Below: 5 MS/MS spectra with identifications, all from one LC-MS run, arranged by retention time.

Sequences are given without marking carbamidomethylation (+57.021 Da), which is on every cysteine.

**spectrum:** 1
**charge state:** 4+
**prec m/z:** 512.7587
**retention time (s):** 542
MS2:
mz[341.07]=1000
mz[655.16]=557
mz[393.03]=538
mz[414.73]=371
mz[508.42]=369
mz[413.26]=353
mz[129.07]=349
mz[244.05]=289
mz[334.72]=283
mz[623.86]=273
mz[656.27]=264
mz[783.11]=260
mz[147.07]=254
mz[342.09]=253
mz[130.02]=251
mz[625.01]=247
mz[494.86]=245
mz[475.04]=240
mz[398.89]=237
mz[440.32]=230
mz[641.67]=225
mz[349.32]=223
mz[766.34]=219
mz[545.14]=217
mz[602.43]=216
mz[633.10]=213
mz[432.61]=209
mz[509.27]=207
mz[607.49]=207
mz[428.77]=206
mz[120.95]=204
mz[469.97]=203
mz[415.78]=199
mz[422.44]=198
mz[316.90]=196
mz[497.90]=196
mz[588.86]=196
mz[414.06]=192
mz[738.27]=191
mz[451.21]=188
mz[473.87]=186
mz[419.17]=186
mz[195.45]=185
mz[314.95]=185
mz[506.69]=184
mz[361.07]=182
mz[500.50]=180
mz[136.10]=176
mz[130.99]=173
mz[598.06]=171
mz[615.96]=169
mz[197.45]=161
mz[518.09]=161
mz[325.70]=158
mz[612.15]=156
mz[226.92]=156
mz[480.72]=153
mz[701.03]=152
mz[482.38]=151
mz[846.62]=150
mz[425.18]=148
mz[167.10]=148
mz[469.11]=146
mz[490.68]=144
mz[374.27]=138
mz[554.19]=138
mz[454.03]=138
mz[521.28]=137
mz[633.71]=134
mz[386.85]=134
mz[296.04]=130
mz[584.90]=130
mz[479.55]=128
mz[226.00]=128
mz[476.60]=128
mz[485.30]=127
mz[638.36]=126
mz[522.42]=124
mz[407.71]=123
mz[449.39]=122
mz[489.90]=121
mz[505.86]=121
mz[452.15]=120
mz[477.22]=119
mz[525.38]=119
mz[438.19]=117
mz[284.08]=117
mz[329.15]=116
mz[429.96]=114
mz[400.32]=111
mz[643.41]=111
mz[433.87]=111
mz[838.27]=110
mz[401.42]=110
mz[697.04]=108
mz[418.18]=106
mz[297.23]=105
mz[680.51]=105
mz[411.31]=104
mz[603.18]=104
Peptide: RVHQEAKEESAQADQPPK, probability 99%
Protein: Exosome complex component 10 homolog (Rrp6, Q9VFF3)
Residues the ladder does not order: R1-H3, Q4-E9, S10-A11, A13-D14
Explained peaks: y1 at 147.07, y2 at 244.05, y3 at 341.07, y4 at 469.11, y6 at 655.16, y7 at 783.11, b3 at 393.03, b9^2 at 554.19, parent-H2O^4 at 508.42, y6 iso1 at 656.27

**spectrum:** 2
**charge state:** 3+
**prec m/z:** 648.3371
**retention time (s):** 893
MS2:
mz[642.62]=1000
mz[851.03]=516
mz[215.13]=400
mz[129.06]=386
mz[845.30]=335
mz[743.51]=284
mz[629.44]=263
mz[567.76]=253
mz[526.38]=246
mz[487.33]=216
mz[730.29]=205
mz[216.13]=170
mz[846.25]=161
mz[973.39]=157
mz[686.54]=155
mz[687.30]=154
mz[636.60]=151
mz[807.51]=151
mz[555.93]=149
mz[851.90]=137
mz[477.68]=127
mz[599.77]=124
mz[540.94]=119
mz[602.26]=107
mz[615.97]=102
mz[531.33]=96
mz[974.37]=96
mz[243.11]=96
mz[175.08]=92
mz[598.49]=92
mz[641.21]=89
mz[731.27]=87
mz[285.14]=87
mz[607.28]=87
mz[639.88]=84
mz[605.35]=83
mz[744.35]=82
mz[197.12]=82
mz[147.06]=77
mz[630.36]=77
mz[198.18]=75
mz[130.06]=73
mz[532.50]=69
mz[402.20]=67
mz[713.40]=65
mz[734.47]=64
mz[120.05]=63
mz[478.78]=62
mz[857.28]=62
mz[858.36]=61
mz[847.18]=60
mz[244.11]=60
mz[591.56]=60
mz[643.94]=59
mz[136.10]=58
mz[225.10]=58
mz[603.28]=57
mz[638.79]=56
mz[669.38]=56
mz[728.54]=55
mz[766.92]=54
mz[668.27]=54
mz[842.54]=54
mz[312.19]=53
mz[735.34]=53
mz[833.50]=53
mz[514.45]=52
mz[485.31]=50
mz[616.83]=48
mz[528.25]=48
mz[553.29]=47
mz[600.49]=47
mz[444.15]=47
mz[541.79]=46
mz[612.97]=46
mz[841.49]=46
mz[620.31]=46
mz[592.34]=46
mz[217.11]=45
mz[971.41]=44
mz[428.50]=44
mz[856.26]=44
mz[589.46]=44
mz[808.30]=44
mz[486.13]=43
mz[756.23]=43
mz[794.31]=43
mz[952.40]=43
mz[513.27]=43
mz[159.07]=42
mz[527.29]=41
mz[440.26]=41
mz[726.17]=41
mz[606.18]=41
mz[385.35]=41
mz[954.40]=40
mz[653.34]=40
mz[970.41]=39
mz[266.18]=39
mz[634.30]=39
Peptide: ELSKLDFHKDQAENLR, probability 99%
Protein: Replication factor C subunit 3 (RfC38, Q7KLW6)
Residues the ladder does not order: L5-D6, N14-L15
Explained peaks: y1 at 175.08, y3 at 402.20, y4 at 531.33, y5 at 602.26, y6 at 730.29, y7 at 845.30, y8 at 973.39, y8^2 at 487.33, y9^2 at 555.93, y10^2 at 629.44, y12^2 at 743.51, y13^2 at 807.51, y14^2 at 851.03, y14^3 at 567.76, y15^3 at 605.35, b2 at 243.11, b8 at 970.41, b10^2 at 607.28, b5-H2O at 553.29, b6-H2O at 668.27, b8-H2O at 952.40, b9-H2O^2 at 540.94, a2 at 215.13, parent-H2O^3 at 642.62, immonium F at 120.05, y5 iso1 at 603.28, y6 iso1 at 731.27, y7 iso1 at 846.25, y8 iso1 at 974.37

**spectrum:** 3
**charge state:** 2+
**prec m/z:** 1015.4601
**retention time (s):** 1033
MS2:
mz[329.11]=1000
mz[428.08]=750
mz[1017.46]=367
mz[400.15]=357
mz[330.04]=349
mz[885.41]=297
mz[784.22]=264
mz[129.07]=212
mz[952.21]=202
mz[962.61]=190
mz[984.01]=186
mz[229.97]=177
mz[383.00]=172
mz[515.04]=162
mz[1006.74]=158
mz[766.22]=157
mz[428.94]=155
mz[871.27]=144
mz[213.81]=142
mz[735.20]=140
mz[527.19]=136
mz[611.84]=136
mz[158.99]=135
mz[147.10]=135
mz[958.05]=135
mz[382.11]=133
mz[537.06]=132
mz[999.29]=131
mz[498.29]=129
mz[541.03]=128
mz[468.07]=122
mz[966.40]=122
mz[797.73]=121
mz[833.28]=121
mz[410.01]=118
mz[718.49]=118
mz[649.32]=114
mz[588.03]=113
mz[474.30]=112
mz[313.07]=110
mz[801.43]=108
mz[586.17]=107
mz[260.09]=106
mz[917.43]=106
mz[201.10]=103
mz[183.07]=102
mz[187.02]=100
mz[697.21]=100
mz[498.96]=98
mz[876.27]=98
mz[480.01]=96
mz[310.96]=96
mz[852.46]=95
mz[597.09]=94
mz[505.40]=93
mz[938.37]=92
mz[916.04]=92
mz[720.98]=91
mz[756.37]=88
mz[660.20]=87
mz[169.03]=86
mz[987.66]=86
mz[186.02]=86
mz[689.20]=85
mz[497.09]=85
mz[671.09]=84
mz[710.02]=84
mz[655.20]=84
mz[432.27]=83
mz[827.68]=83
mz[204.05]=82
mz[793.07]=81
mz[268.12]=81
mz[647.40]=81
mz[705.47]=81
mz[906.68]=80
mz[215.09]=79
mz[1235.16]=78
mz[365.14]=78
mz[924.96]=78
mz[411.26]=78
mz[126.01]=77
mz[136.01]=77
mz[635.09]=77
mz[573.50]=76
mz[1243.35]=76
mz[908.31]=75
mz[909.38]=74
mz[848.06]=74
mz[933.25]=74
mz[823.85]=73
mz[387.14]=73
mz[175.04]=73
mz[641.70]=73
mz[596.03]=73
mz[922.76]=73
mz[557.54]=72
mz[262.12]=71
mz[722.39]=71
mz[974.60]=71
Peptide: VDNVVSSSNNETSCNYIK, probability 99%
Protein: LSM12 homolog A (Lsm12a, Q9VYR0)
Residues the ladder does not order: V1-D2, S6-E11, C14-Y16
Explained peaks: y1 at 147.10, y2 at 260.09, y5 at 697.21, y6 at 784.22, y7 at 885.41, y16^2 at 908.31, b2 at 215.09, b3 at 329.11, b4 at 428.08, b5 at 527.19, y1-H2O at 129.07, a2 at 187.02, a4 at 400.15, a6 at 586.17, immonium Y at 136.01, b4 iso1 at 428.94

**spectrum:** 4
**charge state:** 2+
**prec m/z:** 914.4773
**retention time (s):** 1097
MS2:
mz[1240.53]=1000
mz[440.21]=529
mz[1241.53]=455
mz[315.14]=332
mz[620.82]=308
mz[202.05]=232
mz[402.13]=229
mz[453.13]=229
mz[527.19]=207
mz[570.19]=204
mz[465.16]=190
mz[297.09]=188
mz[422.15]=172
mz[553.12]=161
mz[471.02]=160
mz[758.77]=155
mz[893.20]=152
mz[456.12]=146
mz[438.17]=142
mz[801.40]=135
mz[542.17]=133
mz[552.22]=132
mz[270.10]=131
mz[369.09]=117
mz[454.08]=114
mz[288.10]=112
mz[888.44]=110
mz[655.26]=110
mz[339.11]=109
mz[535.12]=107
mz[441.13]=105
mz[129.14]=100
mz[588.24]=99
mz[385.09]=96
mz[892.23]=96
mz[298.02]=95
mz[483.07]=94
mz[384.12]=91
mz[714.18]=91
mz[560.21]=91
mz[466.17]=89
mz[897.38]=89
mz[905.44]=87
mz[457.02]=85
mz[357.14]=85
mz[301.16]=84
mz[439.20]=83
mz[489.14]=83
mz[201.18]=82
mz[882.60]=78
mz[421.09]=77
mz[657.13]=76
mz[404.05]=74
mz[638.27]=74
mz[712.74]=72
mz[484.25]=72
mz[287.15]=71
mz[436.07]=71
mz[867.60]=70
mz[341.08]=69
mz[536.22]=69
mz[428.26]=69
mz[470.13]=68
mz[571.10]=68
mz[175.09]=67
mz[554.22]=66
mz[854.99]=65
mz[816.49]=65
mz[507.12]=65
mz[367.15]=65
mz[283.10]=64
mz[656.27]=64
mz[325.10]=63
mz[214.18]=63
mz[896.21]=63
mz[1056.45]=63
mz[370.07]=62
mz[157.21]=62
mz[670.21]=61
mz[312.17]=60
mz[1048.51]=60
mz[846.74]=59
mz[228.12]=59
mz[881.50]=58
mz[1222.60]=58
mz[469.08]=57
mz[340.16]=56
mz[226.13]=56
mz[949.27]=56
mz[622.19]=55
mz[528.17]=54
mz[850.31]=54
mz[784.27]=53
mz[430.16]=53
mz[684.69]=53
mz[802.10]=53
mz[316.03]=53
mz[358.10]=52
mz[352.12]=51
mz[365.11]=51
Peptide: NSLSSVPSTSNVQSPPVK, probability 99%
Protein: EG:100G10.6 protein (Lint-O, O76866)
Residues the ladder does not order: N1-S2, P7-V12, P15-K18
Explained peaks: y4 at 440.21, y5 at 527.19, y6 at 655.26, y12 at 1240.53, y12^2 at 620.82, b2 at 202.05, b3 at 315.14, b4 at 402.13, b5 at 489.14, b6 at 588.24, y2-H2O at 228.12, y3-H2O at 325.10, y4-H2O at 422.15, y6-NH3 at 638.27, y12-H2O at 1222.60, b3-H2O at 297.09, b4-H2O at 384.12, b4-NH3 at 385.09, b6-H2O at 570.19, a3 at 287.15, a6 at 560.21, parent-H2O^2 at 905.44, y4 iso1 at 441.13, y5 iso1 at 528.17, b6-H2O iso1 at 571.10, y12 iso1 at 1241.53

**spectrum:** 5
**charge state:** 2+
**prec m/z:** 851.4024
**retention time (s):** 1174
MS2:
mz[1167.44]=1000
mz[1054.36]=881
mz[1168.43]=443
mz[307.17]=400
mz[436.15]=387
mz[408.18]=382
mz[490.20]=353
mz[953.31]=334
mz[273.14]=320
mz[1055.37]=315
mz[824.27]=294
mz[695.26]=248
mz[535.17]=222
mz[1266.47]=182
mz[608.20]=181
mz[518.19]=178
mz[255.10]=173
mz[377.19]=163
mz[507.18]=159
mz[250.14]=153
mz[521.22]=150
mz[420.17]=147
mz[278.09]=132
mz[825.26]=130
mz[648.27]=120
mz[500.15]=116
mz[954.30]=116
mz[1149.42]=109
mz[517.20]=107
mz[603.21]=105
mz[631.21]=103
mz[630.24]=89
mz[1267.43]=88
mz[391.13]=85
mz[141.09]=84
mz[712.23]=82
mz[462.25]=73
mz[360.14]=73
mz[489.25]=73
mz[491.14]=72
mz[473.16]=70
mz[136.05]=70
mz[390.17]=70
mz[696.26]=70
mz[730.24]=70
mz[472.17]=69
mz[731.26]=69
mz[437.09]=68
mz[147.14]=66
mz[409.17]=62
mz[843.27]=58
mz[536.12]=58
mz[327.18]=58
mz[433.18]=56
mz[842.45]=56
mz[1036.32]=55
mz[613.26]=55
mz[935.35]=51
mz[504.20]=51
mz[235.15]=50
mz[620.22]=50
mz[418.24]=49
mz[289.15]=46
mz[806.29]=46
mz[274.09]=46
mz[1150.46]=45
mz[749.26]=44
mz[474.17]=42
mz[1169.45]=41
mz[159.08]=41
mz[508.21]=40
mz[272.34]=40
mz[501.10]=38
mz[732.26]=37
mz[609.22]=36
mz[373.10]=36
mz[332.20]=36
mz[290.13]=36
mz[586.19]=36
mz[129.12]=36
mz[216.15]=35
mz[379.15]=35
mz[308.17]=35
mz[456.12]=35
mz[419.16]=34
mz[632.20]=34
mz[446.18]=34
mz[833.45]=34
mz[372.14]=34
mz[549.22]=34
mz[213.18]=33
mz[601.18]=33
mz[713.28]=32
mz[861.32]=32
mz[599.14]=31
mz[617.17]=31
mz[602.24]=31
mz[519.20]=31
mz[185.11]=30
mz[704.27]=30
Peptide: GTNYVLTEESSTICK, probability 99%
Protein: Zinc finger protein ZIPIC (ZIPIC, Q9VAB8)
Residues the ladder does not order: G1-T2
Explained peaks: y1 at 147.14, y2 at 307.17, y3 at 420.17, y4 at 521.22, y5 at 608.20, y6 at 695.26, y7 at 824.27, y8 at 953.31, y9 at 1054.36, y10 at 1167.44, y11 at 1266.47, b2 at 159.08, b3 at 273.14, b4 at 436.15, b5 at 535.17, b6 at 648.27, b7 at 749.26, y1-H2O at 129.12, y2-H2O at 289.15, y4-NH3 at 504.20, y7-H2O at 806.29, y8-H2O at 935.35, y9-H2O at 1036.32, y10-H2O at 1149.42, b2-H2O at 141.09, b3-H2O at 255.10, b4-H2O at 418.24, b5-H2O at 517.20, b5-NH3 at 518.19, b6-H2O at 630.24, b6-NH3 at 631.21, b8-NH3 at 861.32, a4 at 408.18, a5 at 507.18, a6 at 620.22, immonium Y at 136.05, b4 iso1 at 437.09, b5-NH3 iso1 at 519.20, b5 iso1 at 536.12, y5 iso1 at 609.22, b6-NH3 iso1 at 632.20, y6 iso1 at 696.26, y7 iso1 at 825.26, y8 iso1 at 954.30, y9 iso1 at 1055.37, y10 iso1 at 1168.43, y11 iso1 at 1267.43

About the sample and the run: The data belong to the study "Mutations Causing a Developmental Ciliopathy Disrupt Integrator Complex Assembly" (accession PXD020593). The study covers Drosophila melanogaster and Homo sapiens. Sample details: strain: S2. The peptides result from digestion with trypsin. Tandem mass spectra were obtained on Orbitrap Fusion. Fragment masses are of low resolution, good to about 0.5 m/z.